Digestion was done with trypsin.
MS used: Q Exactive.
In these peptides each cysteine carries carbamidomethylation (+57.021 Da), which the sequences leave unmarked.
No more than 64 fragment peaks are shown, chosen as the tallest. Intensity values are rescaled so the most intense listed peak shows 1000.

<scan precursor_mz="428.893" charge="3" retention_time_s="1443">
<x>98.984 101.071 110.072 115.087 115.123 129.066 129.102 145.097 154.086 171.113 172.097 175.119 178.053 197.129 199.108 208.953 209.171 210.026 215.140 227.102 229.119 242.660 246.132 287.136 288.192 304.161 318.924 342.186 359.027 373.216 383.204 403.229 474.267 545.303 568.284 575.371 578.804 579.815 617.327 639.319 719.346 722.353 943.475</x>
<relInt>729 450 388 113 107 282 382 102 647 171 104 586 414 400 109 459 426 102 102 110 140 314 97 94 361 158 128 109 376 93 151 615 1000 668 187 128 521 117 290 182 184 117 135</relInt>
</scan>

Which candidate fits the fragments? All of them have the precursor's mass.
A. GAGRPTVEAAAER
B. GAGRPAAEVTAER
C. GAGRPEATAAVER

Final answer: C, GAGRPEATAAVER. Matches among the b and y ions: 6 for A, 6 for B and 11 for C.

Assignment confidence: 0.99
Identified fragments:
175.119 → y_1
304.161 → y_2
403.229 → y_3
474.267 → y_4
545.303 → y_5
943.475 → y_9
578.804 → y_11^2
129.066 → b_2
342.186 → b_4
568.284 → b_6
639.319 → b_7
287.136 → y_2-17
722.353 → b_8-18
101.071 → a_2
171.113 → int AV
199.108 → int PE-28
227.102 → int PE
229.119 → int VE
383.204 → int RPE